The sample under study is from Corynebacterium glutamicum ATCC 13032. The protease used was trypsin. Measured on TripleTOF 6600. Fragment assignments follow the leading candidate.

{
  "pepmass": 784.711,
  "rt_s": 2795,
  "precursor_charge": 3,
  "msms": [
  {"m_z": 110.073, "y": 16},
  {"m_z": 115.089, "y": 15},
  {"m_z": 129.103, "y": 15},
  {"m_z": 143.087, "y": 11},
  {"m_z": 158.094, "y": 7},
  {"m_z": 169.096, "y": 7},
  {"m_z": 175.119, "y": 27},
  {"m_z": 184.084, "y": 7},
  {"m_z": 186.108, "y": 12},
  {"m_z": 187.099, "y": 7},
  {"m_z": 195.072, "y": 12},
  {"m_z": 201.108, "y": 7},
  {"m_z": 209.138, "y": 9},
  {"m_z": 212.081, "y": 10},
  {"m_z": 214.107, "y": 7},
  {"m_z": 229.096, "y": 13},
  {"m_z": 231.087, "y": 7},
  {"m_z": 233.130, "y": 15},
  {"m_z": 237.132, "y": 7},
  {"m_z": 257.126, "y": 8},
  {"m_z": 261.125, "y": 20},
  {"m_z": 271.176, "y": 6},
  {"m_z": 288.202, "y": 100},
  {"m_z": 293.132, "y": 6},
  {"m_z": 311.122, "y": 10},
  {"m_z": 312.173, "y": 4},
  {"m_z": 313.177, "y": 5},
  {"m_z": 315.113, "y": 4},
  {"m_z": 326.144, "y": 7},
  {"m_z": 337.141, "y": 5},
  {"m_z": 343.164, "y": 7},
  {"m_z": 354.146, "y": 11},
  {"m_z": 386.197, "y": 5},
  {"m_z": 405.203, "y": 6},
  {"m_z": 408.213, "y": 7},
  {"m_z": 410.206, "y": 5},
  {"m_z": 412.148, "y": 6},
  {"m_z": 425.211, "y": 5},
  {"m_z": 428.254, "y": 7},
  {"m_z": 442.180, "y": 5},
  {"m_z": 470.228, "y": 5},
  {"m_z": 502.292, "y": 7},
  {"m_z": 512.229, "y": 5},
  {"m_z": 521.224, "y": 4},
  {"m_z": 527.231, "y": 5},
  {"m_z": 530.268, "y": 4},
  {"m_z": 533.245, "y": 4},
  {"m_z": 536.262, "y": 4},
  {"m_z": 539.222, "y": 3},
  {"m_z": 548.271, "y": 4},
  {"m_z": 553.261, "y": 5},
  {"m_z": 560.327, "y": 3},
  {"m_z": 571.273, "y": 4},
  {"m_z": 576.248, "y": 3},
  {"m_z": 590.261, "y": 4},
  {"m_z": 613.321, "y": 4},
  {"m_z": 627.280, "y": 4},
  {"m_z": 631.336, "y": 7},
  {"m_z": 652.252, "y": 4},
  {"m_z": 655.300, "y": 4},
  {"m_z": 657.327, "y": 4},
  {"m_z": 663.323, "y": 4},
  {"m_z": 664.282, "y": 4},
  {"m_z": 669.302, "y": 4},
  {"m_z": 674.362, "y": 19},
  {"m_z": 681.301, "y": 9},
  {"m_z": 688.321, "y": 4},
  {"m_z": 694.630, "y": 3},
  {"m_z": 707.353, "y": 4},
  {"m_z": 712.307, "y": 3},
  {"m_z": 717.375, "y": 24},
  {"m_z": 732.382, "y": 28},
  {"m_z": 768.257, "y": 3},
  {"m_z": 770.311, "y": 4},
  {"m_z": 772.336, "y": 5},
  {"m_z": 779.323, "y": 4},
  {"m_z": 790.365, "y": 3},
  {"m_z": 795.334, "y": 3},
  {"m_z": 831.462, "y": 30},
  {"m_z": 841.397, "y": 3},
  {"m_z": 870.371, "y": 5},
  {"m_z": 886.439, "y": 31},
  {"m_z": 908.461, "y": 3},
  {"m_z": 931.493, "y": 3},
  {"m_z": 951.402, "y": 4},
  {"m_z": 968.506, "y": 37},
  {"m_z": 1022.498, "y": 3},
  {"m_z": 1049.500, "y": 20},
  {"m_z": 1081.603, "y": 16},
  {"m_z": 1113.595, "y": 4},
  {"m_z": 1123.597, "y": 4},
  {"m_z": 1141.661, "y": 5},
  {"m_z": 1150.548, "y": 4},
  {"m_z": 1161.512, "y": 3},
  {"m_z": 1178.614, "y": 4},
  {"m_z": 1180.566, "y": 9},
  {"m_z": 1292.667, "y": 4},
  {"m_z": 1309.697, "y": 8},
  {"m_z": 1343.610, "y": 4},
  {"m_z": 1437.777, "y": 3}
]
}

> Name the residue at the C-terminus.
Arginine [R].

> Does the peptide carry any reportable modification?
Nope.

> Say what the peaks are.
y2 288.202 | y8 968.506 | y7 831.462 | y6 732.382 | y1 175.119 | immonium H 110.073 | y9 1081.603 | a2 115.089 | b4-NH3 354.146 | int(HV-CO) 209.138 | b7-H2O 681.301 | y11 1309.697 | b3 257.126 | y1-NH3 158.094 | int(HV) 237.132 | y4 502.292 | y5 631.336 | y2-NH3 271.176 | y3-NH3 386.197 | b5 470.228 | y11-NH3 1292.667 | y5-H2O 613.321 | y10-NH3 1178.614

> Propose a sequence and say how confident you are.
AANNVNDDTQNNLHVTEVDLR
P(correct): 99%

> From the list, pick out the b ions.
b3 and b5.

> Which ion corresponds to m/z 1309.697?
Peak at m/z 1309.697, assigned y11: the last 11 residues (NNLHVTEVDLR), charge 1+.

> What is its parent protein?
Predicted thioesterase (Cgl2451, Q8NMW3), residues 2 to 22.

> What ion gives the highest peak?
Assignment for m/z 288.202: y2, i.e. the last 2 residues (LR), charge 1+.